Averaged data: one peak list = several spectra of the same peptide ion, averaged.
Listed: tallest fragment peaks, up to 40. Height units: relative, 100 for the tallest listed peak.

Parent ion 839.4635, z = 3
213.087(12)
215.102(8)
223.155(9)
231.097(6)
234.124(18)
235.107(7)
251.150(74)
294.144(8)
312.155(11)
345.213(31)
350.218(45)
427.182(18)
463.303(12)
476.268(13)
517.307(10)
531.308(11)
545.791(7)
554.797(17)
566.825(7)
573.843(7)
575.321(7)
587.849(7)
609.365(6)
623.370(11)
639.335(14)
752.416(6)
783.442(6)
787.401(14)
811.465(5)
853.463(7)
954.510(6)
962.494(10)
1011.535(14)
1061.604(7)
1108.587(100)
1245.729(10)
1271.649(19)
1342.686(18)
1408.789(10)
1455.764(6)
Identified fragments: 223.155 = a2, 235.107 = internal AY, 251.150 = b2, 350.218 = b3, 463.303 = b4, 476.268 = y4, 531.308 = b10++, 545.791 = y10-H2O++, 554.797 = y10++, 587.849 = b11++, 623.370 = b12++, 639.335 = y5, 752.416 = y6, 853.463 = y7, 954.510 = y8, 1011.535 = y9, 1061.604 = b10, 1108.587 = y10, 1245.729 = b12, 1271.649 = y11, 1342.686 = y12, 1408.789 = b13, 1455.764 = y13
Suggested sequence: LHVLGKGEQVLAYPGTTLYSLEK
Certainty: 99%
Formula: C116H186N28O34
Matched intensity: 70%
Source protein: Quinone-dependent D-lactate dehydrogenase (dld, P06149)
Protein positions: 107-129
Stretches of unproven order: L1-H2, G5-V10, S20-K23

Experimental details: Source organism: Escherichia coli. MS2 fragmentation method: HCD.